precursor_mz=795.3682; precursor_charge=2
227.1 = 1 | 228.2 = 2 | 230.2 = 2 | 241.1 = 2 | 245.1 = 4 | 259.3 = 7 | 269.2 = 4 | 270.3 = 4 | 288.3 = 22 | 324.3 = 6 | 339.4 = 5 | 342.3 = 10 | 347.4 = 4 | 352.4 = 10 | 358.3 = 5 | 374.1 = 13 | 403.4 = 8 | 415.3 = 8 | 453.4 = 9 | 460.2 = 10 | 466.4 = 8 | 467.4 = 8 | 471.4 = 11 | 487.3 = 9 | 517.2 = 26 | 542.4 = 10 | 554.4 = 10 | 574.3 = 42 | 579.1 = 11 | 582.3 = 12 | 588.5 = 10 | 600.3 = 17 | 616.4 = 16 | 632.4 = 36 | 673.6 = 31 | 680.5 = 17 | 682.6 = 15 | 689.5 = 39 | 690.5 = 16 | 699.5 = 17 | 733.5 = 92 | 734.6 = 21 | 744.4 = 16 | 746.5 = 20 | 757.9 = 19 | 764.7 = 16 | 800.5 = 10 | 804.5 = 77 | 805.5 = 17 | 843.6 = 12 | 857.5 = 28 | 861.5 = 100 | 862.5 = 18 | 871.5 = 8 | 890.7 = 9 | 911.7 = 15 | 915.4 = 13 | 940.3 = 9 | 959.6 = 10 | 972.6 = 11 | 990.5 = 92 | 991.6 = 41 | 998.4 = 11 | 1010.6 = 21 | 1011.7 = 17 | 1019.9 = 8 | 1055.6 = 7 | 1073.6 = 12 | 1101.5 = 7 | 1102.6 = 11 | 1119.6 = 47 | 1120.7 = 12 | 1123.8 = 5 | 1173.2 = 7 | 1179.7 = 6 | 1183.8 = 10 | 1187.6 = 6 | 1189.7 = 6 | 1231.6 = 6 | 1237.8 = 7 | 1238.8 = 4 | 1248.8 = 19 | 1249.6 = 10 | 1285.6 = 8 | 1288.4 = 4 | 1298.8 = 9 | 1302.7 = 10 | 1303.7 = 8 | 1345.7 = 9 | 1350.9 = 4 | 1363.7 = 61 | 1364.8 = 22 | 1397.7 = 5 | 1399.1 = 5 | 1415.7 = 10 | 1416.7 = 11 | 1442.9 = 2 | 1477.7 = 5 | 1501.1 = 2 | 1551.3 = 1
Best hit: LLDEEE[+57.0215]ATDNDLR
Confidence: fair
Annotated peaks: 227.1 = b2+, 288.3 = y2+, 324.3 = b3-H2O+, 342.3 = b3+, 358.3 = y6-H2O++, 403.4 = y3+, 471.4 = b4+, 600.3 = b5+, 632.4 = y5+, 673.6 = y11-H2O++, 682.6 = y11++, 733.5 = y6+, 734.6 = y6+ iso1, 804.5 = y7+, 805.5 = y7+ iso1, 857.5 = b7+, 990.5 = y8+, 991.6 = y8+ iso1, 1055.6 = b9-H2O+, 1073.6 = b9+, 1101.5 = y9-H2O+, 1119.6 = y9+, 1120.7 = y9+ iso1, 1187.6 = b10+, 1231.6 = y10-NH3+, 1248.8 = y10+, 1249.6 = y10+ iso1, 1285.6 = b11-NH3+, 1302.7 = b11+, 1303.7 = b11+ iso1, 1345.7 = y11-H2O+, 1363.7 = y11+, 1364.8 = y11+ iso1, 1397.7 = b12-H2O+, 1415.7 = b12+

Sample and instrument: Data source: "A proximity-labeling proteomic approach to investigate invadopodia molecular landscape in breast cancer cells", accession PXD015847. The sample originates from Homo sapiens. Sample details: strain: MDA-MB-231; material: cells; extract: avidin pulldown of biotinylated proteins. Proteins were cut into peptides with trypsin. For these measurements the instrument was LTQ Orbitrap Velos. The fragment scans are low resolution (about ±0.5 m/z).